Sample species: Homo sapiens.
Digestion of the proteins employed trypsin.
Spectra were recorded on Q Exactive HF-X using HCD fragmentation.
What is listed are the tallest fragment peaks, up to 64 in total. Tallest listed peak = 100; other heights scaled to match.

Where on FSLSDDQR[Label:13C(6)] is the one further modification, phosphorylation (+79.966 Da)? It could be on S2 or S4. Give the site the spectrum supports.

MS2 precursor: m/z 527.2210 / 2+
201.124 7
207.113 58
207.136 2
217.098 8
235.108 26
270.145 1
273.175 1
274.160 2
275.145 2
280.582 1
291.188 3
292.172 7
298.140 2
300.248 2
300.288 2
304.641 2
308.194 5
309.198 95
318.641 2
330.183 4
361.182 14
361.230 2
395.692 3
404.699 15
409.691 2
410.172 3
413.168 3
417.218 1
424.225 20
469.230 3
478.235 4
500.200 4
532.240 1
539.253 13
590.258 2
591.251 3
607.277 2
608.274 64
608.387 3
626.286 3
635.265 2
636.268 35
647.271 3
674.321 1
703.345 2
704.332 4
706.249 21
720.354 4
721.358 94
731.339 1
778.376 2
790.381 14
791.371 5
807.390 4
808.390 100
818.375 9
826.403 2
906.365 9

The ions b(2) at 235.108, y(6)²⁺ at 410.172 and y(5) at 706.249 fit S4 and not S2. FSLS[Phospho]DDQR[Label:13C(6)], modified at S4.

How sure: 0.99
Explained peaks: 309.20 is y(2); 424.23 is y(3); 539.25 is y(4); 706.25 is y(5); 410.17 is y(6)²⁺; 906.37 is y(7); 235.11 is b(2); 291.19 is y(2)-H2O; 292.17 is y(2)-NH3; 608.27 is y(5)-H3PO4; 304.64 is y(5)-H3PO4²⁺; 721.36 is y(6)-H3PO4; 361.18 is y(6)-H3PO4²⁺; 808.39 is y(7)-H3PO4; 404.70 is y(7)-H3PO4²⁺; 217.10 is b(2)-H2O; 330.18 is b(3)-H2O; 417.22 is b(4)-H3PO4; 532.24 is b(5)-H3PO4; 647.27 is b(6)-H3PO4; 207.11 is a(2); 478.24 is precursor-H3PO4²⁺; 201.12 is internal-SL